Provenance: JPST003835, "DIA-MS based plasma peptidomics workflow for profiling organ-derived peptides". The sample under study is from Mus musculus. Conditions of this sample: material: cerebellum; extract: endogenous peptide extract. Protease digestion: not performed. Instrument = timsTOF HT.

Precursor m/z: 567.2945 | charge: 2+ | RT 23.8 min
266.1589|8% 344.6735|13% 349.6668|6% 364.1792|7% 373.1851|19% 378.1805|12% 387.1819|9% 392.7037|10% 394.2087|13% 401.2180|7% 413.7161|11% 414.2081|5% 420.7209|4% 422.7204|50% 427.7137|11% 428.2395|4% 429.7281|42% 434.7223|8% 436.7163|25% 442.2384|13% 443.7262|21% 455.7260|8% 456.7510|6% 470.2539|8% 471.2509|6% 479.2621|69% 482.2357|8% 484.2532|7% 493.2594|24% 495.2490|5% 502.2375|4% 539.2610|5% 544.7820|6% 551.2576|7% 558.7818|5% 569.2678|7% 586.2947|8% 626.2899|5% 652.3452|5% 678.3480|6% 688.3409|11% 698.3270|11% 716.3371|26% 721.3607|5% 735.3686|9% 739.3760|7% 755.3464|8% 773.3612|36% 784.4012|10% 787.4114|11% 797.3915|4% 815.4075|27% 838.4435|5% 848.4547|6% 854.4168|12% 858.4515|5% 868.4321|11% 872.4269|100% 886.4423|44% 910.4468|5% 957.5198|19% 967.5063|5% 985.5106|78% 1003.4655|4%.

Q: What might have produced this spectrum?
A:
* HKTDSFVGLM-[Amidated] | 99%

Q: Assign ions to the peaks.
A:
* 266.1589 = b2+
* 349.6668 = b6-H2O++
* 427.7137 = b8-H2O++
* 436.7163 = b8++
* 482.2357 = b4+
* 484.2532 = b9-H2O++
* 493.2594 = b9++
* 551.2576 = b5-H2O+
* 558.7818 = parent-NH3++
* 569.2678 = b5+
* 652.3452 = y6+
* 688.3409 = a6+
* 698.3270 = b6-H2O+
* 716.3371 = b6+
* 787.4114 = a7+
* 797.3915 = b7-H2O+
* 815.4075 = b7+
* 854.4168 = b8-H2O+
* 872.4269 = b8+
* 957.5198 = a9+
* 967.5063 = b9-H2O+
* 985.5106 = b9+